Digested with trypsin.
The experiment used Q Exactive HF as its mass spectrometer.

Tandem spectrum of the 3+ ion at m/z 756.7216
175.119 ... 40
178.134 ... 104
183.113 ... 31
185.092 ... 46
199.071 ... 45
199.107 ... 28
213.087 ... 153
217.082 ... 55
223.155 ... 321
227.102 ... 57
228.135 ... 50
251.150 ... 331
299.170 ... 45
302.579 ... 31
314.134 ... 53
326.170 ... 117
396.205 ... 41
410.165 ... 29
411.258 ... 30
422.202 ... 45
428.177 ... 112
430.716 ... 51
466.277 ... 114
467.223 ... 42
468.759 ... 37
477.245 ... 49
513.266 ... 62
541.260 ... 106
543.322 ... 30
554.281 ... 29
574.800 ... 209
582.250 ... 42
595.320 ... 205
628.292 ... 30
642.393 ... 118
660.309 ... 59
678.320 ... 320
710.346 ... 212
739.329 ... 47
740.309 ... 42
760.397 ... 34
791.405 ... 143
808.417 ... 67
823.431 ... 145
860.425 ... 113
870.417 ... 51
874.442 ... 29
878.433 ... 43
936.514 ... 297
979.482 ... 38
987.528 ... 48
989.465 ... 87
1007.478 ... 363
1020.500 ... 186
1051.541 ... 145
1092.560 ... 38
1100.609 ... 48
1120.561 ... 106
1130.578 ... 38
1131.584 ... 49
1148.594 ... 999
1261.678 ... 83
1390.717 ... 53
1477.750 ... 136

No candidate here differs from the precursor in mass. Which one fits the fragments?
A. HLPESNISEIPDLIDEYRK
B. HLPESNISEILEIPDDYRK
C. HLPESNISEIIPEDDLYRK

A
In terms of matched b and y ions, the counts are 20 for A, 14 for B and 14 for C.

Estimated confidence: 99%
Labelled peaks:
internal PD-CO 185.092
internal ES-H2O 199.071
internal PE-CO 199.107
internal PD 213.087
internal ES 217.082
a2 223.155
internal PE 227.102
internal NI 228.135
b2 251.150
internal PES 314.134
internal IPD 326.170
b7++ 396.205
internal PESN 428.177
b8-H2O++ 430.716
y3 466.277
y7++ 468.759
b4 477.245
internal PESNI 541.260
internal PDLID 554.281
y9++ 574.800
y4 595.320
internal PESNIS 628.292
b6-H2O 660.309
b6 678.320
y5 710.346
b7 791.405
y6 823.431
b8-H2O 860.425
b8 878.433
y7 936.514
a9 979.482
b9-H2O 989.465
b9 1007.478
y8 1051.541
a10 1092.560
b10 1120.561
y9-H2O 1130.578
y9-H2O iso1 1131.584
y9 1148.594
y10 1261.678
y11 1390.717
y12 1477.750